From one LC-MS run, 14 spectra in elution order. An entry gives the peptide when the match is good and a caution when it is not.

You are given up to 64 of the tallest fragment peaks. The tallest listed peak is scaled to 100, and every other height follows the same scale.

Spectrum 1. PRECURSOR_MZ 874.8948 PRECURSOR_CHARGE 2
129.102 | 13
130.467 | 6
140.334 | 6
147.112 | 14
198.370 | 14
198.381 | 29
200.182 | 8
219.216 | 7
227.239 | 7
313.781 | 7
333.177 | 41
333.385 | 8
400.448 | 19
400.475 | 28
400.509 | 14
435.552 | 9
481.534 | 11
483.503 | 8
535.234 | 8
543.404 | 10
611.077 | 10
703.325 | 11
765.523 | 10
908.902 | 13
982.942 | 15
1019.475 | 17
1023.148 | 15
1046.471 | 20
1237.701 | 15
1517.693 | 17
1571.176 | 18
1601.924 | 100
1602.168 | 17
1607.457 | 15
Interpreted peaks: 147.112 y1+ +K, 333.177 y3+ +GE, 535.234 y5+ +SD, 703.325 y7+ +PA, 1517.693 y15+, 1046.471 b10+, 129.102 y1-H2O+
Potential peptides:
  AC[Carbamidomethyl]STNTRPSAPASDGEK [90%]

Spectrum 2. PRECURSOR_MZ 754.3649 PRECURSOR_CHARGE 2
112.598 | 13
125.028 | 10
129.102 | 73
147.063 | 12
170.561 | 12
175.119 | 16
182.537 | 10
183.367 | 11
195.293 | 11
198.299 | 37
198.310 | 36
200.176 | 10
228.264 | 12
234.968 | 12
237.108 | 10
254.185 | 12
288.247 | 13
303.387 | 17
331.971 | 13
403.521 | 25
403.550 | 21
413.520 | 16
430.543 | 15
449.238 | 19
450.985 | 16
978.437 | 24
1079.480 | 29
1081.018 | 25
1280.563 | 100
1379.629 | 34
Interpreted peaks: 175.119 y1+ +R, 978.437 y8+, 1079.480 y9+ +T, 1280.563 y11+ +NS, 1379.629 y12+ +V, 200.176 a2+
Potential peptides:
  KVNSTNDNNQFAR [90%]

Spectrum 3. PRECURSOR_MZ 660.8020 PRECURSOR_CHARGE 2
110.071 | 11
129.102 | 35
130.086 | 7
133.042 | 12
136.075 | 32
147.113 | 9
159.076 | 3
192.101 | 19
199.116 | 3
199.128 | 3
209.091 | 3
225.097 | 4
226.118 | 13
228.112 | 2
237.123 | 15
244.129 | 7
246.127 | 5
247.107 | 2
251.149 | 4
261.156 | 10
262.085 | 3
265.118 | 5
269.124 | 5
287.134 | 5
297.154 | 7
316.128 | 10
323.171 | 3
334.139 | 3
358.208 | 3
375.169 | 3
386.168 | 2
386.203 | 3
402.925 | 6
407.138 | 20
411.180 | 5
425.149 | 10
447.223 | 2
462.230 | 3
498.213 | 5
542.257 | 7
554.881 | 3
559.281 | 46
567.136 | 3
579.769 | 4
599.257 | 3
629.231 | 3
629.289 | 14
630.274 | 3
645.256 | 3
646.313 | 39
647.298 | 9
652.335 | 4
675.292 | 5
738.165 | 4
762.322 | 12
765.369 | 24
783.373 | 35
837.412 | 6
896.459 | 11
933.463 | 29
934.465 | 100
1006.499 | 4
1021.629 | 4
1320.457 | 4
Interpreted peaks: 147.113 y1+ +K, 261.156 y2+ +N, 462.230 y4+ +SN, 559.281 y5+ +P, 646.313 y6+ +S, 783.373 y7+ +H, 896.459 y8+ +L, 265.118 b2+ +YT, 425.149 b3+ +C[Carbamidomethyl], 675.292 b5+ +LH, 762.322 b6+ +S, 129.102 y1-H2O+, 130.086 y1-NH3+, 244.129 y2-NH3+, 542.257 y5-NH3+, 629.289 y6-NH3+, 765.369 y7-H2O+, 247.107 b2-H2O+, 407.138 b3-H2O+, 237.123 a2+, 647.298 a5+, 225.097 int HS, 251.149 int LH, 262.085 int TC[Carbamidomethyl], 375.169 int TC[Carbamidomethyl]L, 386.168 int SPSN, 411.180 int C[Carbamidomethyl]LH, 498.213 int C[Carbamidomethyl]LHS, 110.071 imm. H, 133.042 imm. C(cam), 136.075 imm. Y
Potential peptides:
  YTC[Carbamidomethyl]LHSPSNNK [99%]

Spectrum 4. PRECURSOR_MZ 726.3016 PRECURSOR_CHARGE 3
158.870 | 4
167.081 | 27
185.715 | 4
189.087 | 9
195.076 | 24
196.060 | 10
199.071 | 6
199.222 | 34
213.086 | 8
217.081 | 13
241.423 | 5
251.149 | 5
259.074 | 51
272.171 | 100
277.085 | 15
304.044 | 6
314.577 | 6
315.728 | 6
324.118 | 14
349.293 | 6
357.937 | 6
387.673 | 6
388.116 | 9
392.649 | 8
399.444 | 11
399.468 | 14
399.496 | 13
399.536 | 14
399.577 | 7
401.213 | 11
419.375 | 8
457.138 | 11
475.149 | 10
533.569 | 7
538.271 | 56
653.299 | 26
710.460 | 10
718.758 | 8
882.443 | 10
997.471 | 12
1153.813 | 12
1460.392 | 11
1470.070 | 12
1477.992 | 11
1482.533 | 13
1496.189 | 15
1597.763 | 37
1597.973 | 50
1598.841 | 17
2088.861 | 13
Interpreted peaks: 272.171 y2+ +PR, 401.213 y3+ +E, 538.271 y4+ +H, 653.299 y5+ +D, 882.443 y7+ +TK, 997.471 y8+ +D, 277.085 b2+ +EM[Oxidation], 213.086 b2-CH4SO+, 259.074 b2-H2O+, 388.116 b3-H2O+, 475.149 b4-H2O+
Potential peptides:
  EM[Oxidation]ESELSENDDTKDHEPR [90%]

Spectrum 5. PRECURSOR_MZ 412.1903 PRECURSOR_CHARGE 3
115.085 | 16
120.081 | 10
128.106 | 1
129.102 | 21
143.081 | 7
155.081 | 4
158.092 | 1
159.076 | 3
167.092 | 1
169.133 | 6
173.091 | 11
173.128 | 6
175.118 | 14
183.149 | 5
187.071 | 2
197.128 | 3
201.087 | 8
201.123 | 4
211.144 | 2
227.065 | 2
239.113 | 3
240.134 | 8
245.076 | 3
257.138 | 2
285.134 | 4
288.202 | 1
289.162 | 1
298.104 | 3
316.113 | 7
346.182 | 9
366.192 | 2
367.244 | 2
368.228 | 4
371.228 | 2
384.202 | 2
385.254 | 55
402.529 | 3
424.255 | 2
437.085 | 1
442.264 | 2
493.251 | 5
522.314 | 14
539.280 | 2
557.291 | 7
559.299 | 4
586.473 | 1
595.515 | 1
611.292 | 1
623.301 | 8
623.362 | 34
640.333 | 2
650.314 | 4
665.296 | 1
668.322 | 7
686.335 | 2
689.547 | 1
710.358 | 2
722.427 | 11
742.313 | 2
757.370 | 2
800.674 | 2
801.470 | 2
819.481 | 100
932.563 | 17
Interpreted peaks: 175.118 y1+ +R, 289.162 y2+ +N, 346.182 y3+ +G, 493.251 y4+ +F, 665.296 y6+ +GD, 285.134 b2+ +HF, 384.202 b3+ +V, 742.313 b7+, 158.092 y1-NH3+, 366.192 b3-H2O+, 257.138 a2+, 120.081 imm. F
Potential peptides:
  HFVEGGDFGNR [90%]
Probably mixed in: AAEDAEKLPVTHPIR, charge 4, m/z 412.48; its peaks: 143.081 b2+, 288.202 y2+, 385.254 y3+, 522.314 y4+, 623.362 y5+, 722.427 y6+, 819.481 y7+, 932.563 y8+

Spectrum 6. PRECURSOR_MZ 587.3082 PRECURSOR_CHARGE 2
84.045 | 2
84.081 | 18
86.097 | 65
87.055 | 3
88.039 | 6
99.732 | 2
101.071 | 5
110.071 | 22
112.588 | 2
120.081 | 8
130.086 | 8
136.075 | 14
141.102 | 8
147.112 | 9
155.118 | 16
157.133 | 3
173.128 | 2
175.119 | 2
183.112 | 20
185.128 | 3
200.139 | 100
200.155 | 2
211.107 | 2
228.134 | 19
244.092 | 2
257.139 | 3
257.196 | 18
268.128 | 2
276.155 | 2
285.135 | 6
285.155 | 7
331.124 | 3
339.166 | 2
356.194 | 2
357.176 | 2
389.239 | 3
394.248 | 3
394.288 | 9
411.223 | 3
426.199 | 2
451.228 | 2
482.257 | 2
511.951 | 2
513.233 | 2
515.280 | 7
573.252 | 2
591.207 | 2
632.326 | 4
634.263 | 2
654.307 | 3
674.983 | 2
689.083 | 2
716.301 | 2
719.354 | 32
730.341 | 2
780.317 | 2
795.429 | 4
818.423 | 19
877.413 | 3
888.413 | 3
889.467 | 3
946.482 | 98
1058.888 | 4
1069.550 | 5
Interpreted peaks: 147.112 y1+ +K, 276.155 y2+ +E, 389.239 y3+ +L, 632.326 y5+ +NE, 719.354 y6+ +S, 818.423 y7+ +V, 889.467 y8+ +A, 946.482 y9+ +G, 228.134 b2+ +NI, 285.155 b3+ +G, 356.194 b4+ +A, 130.086 y1-NH3+, 211.107 b2-NH3+, 268.128 b3-NH3+, 339.166 b4-NH3+, 87.055 a1+, 200.139 a2+, 244.092 int NE, 331.124 int SNE, 357.176 int NEL, 84.045 imm. E-H2O, 84.081 imm. K-NH3, 86.097 imm. L/I
Potential peptides:
  NIGAVSNELEK [99%]

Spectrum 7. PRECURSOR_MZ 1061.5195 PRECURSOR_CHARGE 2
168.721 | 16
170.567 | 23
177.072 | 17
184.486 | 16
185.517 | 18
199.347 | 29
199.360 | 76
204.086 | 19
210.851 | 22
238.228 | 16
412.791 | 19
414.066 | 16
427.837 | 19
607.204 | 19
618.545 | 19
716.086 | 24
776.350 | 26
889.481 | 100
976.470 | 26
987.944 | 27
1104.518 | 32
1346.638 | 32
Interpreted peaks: 776.350 y7+, 976.470 y9+ +SI, 1104.518 y10+ +Q, 1346.638 y12+ +EI
Potential peptides:
  LNSSSSTVEIQSINNANESK [60%]

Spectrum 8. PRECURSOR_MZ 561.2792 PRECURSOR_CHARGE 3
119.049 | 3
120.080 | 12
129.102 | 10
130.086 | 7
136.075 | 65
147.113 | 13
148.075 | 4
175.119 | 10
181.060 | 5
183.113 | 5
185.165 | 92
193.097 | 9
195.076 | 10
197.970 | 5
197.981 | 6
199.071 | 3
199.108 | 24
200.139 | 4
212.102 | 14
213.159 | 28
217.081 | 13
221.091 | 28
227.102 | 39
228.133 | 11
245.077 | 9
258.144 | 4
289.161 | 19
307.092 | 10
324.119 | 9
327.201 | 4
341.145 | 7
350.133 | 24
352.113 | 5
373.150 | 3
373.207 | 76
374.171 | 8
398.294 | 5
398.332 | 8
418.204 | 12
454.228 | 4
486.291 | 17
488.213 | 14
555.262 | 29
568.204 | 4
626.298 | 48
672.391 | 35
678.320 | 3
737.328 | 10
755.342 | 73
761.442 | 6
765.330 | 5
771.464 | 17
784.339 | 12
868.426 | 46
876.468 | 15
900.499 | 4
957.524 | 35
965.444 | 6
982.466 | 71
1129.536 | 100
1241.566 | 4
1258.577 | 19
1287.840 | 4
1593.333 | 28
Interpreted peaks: 175.119 y1+ +R, 289.161 y2+ +N, 418.204 y3+ +E, 555.262 y4+ +H, 626.298 y5+ +A, 755.342 y6+ +E, 868.426 y7+ +I, 982.466 y8+ +N, 1129.536 y9+ +F, 1258.577 y10+ +E, 678.320 y11++ +P, 213.159 b2+ +VI, 327.201 b3+ +N, 737.328 y6-H2O+, 965.444 y8-NH3+, 185.165 a2+, 199.108 int PE-CO, 200.139 int IN-CO, 212.102 int NP, 227.102 int PE, 228.133 int IN, 341.145 int NPE, 374.171 int PEF, 454.228 int INPE, 488.213 int NPEF, 120.080 imm. F
Potential peptides:
  VINPEFNIEAHENR [99%]

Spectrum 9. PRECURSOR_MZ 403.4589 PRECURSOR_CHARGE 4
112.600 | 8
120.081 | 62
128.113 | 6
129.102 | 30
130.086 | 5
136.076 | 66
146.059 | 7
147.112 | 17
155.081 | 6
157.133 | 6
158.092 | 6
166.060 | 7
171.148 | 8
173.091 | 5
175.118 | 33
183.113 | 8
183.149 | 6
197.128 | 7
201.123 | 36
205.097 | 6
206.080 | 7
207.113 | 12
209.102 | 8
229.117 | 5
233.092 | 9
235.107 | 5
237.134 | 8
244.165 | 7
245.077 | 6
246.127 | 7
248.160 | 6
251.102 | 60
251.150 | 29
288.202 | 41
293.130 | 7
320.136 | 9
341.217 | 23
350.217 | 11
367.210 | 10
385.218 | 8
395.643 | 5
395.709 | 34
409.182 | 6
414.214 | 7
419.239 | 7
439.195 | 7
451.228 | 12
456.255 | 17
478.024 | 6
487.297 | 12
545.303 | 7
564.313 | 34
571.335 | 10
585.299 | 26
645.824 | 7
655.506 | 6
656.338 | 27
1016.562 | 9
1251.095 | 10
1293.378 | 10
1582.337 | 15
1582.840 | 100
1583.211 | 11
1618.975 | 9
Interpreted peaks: 147.112 y1+ +K, 248.160 y2+ +T, 385.218 y3+ +H, 456.255 y4+ +A, 585.299 y5+ +E, 656.338 y6+ +A, 129.102 y1-H2O+, 130.086 y1-NH3+, 367.210 y3-H2O+, 251.102 a2+, 350.217 int IHV, 409.182 int AEAH, 414.214 int YIH, 439.195 int EAHT, 451.228 int HVVD, 136.076 imm. Y
Potential peptides:
  DYIHVVDLAEAHTK [90%]

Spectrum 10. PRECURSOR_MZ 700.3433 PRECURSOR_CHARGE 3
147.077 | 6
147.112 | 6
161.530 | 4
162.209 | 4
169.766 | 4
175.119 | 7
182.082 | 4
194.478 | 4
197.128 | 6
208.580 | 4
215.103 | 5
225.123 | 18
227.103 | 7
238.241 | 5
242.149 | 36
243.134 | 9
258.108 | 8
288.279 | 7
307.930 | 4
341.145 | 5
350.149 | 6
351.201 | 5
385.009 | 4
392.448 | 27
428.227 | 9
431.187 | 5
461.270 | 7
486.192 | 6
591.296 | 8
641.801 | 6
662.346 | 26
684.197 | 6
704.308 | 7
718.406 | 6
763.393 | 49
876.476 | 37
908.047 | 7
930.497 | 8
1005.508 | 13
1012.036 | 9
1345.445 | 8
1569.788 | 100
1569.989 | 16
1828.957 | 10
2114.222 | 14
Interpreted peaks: 147.112 y1+ +K, 461.270 y4+ +SNI, 662.346 y6+ +SN, 763.393 y7+ +T, 876.476 y8+ +I, 242.149 b2+ +IQ, 428.227 b3+ +W, 591.296 b4+ +Y, 225.123 b2-NH3+, 486.192 int NNQE
Potential peptides:
  IQWYFNNQEITSNSNIK [99%]

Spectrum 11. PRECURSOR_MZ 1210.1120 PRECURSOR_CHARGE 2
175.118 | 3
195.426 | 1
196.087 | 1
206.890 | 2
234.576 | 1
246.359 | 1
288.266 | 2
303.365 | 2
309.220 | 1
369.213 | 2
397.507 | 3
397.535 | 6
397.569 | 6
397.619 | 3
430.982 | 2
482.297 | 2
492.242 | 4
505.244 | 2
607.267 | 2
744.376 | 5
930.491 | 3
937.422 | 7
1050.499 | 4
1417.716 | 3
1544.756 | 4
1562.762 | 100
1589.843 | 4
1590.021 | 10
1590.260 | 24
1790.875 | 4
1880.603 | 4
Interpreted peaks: 175.118 y1+ +R, 492.242 y4+ +TTD, 607.267 y5+ +D, 937.422 y9+, 1050.499 y10+ +L, 1562.762 y15+, 1790.875 y17+ +DI, 744.376 b7+, 1544.756 y15-H2O+, 482.297 b5-H2O+
Potential peptides:
  VITSVEDIPSNTLLGSSVDTTDR [90%]

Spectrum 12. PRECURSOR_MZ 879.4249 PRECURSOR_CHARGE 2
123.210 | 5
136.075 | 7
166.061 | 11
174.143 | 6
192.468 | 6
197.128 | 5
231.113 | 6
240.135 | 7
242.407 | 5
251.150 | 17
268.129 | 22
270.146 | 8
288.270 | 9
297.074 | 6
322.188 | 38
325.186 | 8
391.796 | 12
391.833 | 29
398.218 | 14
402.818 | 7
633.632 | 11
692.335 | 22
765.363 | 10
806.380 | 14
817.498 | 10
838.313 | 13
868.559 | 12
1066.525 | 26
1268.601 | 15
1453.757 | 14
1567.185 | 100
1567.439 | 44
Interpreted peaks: 322.188 y2+ +FR, 806.380 y7+, 1268.601 y11+, 692.335 b6+, 1066.525 b9+ +FLN, 197.128 b2-H2O+, 325.186 b3-H2O+
Potential peptides:
  LTQFSDFLNPSADFR [90%]

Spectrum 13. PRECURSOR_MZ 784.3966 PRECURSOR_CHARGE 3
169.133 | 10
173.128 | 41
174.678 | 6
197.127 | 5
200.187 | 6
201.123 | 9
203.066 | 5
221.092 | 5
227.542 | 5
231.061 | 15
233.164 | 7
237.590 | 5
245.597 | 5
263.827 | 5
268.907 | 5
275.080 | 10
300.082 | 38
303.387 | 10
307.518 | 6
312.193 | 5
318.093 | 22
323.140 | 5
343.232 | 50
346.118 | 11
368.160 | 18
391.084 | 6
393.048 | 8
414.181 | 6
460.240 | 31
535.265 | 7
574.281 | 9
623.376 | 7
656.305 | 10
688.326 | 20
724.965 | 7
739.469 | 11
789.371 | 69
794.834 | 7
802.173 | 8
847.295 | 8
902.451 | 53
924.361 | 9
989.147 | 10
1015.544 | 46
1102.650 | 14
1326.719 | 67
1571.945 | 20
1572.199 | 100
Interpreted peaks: 460.240 y4+, 574.281 y5+ +N, 688.326 y6+ +N, 789.371 y7+ +T, 902.451 y8+ +I, 1015.544 y9+ +L, 1326.719 y12+ +PTI, 231.061 b2+ +DD, 318.093 b3+ +S, 300.082 b3-H2O+, 203.066 a2+, 221.092 int GY, 312.193 int PTI, 368.160 int GYF
Potential peptides:
  DDSVGYFIQPTILITNNPTDK [90%]

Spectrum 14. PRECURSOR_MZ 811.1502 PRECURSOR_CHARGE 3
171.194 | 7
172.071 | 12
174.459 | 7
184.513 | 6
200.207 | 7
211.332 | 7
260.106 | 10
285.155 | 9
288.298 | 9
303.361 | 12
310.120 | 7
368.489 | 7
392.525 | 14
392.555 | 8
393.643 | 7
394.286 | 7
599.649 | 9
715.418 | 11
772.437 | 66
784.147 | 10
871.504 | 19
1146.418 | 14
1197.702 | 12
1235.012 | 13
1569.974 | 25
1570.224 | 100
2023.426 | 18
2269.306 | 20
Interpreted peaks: 715.418 y6+, 772.437 y7+ +G, 871.504 y8+ +V, 1197.702 y12+, 172.071 b2+ +NG, 285.155 b3+ +L
Potential peptides:
  NGLILNNVIGIIGGVIVGPC[Carbamidomethyl]VLVK [90%]

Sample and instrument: Organism of origin: Schistosoma mansoni. Protein cleavage by trypsin. Tandem mass spectra were obtained on Q Exactive HF.